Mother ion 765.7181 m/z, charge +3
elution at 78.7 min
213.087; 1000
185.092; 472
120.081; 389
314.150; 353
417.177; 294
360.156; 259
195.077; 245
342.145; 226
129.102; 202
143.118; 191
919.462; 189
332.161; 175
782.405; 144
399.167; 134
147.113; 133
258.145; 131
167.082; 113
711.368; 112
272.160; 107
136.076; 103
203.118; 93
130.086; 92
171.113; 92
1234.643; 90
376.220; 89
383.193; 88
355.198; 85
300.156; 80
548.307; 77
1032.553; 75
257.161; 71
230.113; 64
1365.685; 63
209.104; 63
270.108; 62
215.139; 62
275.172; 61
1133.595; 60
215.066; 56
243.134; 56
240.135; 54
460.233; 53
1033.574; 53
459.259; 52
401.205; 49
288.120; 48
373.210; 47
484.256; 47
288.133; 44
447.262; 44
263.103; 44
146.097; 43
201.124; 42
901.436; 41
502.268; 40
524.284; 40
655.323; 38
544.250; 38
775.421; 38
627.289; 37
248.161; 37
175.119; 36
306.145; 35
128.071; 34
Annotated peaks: 120.081 is imm F, 128.071 is a1, 129.102 is y1-H2O, 130.086 is y1-NH3, 136.076 is imm Y, 143.118 is internal GI-CO, 147.113 is y1, 171.113 is internal GI, 185.092 is a2, 195.077 is b2-H2O, 209.104 is internal HA, 213.087 is b2, 215.139 is internal TI, 230.113 is internal TQ, 243.134 is internal IE, 257.161 is y2-H2O, 258.145 is y2-NH3, 270.108 is internal ETG-H2O, 272.160 is internal TGL, 275.172 is y2, 288.120 is internal ETG, 300.156 is internal GIE, 332.161 is a3, 342.145 is b3-H2O, 360.156 is b3, 376.220 is y3, 383.193 is y7-NH3(2+), 399.167 is b4-H2O, 401.205 is internal GIET, 417.177 is b4, 447.262 is y4, 460.233 is y8(2+), 548.307 is y5, 711.368 is y6, 782.405 is y7, 919.462 is y8, 1032.553 is y9, 1133.595 is y10, 1234.643 is y11, 1365.685 is y12
Likeliest peptide: [Delta:H(2)C(2)]-EGFGIETGLMTTIHAYTATQK
Confidence: 85%
PTMs: an acetaldehyde adduct on the N-terminus
Taxon: Treponema denticola
Stretches of unproven order: E1-G2, I5-L9

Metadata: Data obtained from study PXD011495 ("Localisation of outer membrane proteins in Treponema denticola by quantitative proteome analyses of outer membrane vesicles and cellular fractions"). Species of origin: Treponema denticola ATCC 35405. SDS-PAGE for 6 min, in-gel trypsin digestion, Orbitrap (Q Exactive) LC-MS/MS, label-free quantification with MaxQuant. Recorded for this sample: strain: ATCC 35405. Digestion enzyme: trypsin. Instrument: Q Exactive; fragmentation: HCD.